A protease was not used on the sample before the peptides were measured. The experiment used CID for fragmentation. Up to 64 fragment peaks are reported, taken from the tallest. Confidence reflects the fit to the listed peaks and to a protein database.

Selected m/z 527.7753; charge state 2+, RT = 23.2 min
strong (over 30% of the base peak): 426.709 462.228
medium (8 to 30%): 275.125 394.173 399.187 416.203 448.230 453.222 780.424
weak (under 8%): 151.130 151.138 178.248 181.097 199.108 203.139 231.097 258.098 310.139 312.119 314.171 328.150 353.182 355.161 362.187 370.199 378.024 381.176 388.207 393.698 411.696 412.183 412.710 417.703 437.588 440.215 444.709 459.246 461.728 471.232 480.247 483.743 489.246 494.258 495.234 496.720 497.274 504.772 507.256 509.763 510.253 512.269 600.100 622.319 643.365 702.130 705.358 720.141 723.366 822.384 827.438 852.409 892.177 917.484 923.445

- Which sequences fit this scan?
  * HHHLPTEAL | very high, 99%

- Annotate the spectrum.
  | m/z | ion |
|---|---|
| 181.097 | internal-PT-H2O |
| 199.108 | internal-PT |
| 203.139 | y2 |
| 231.097 | internal-TE |
| 275.125 | b2 |
| 310.139 | internal-PTE-H2O |
| 314.171 | y3-H2O |
| 328.150 | internal-PTE |
| 353.182 | b6-H2O 2+ |
| 362.187 | b6 2+ |
| 388.207 | internal-HHL |
| 394.173 | b3-H2O |
| 399.187 | internal-PTEA |
| 412.183 | b3 |
| 417.703 | b7-H2O 2+ |
| 426.709 | b7 2+ |
| 453.222 | b8-H2O 2+ |
| 459.246 | y8 2+ |
| 462.228 | b8 2+ |
| 507.256 | b4-H2O |
| 512.269 | y5-H2O |
| 622.319 | b5 |
| 643.365 | y6 |
| 705.358 | b6-H2O |
| 723.366 | b6 |
| 780.424 | y7 |
| 852.409 | b7 |
| 917.484 | y8 |
| 923.445 | b8 |